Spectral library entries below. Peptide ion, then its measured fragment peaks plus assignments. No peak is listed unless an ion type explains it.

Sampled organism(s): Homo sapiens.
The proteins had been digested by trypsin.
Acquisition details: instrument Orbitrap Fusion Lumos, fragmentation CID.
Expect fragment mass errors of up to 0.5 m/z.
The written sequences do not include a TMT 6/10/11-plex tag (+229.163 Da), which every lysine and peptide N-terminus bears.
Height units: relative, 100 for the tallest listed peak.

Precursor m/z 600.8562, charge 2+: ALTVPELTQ
361.2 (3%) y3
414.2 (3%) b2
497.2 (5%) b3-H2O
515.2 (4%) b3
569.2 (3%) y5-H2O
587.2 (74%) y5
588.1 (13%) y5 isotope
591.8 (100%) precursor-H2O++
614.3 (76%) b4
615.4 (10%) b4 isotope
686.2 (2%) y6
840.4 (10%) b6
841.6 (3%) b6 isotope
953.4 (32%) b7
954.5 (9%) b7 isotope
1036.5 (1%) b8-H2O
1054.5 (34%) b8
1055.6 (9%) b8 isotope
ID confidence: almost certain

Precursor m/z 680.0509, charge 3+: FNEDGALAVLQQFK
376.2 (37%) y1
390.3 (4%) y4++
446.6 (6%) y5++
488.6 (17%) b7++
496.2 (3%) y6++
523.2 (69%) y2
524.2 (77%) b8++
573.8 (100%) b9++
630.4 (58%) b10++
651.3 (33%) y3
694.3 (3%) b11++
758.4 (45%) b12++
762.3 (6%) y4-NH3
779.3 (26%) y4
780.4 (7%) y4 isotope
832.1 (79%) b13++
863.2 (8%) b6
864.1 (2%) b6 isotope
892.4 (12%) y5
893.4 (2%) y5 isotope
976.4 (5%) b7
977.5 (2%) b7 isotope
991.4 (3%) y6
1146.5 (21%) b9
1147.6 (7%) b9 isotope
1259.6 (9%) b10
1260.5 (4%) b10 isotope
ID confidence: almost certain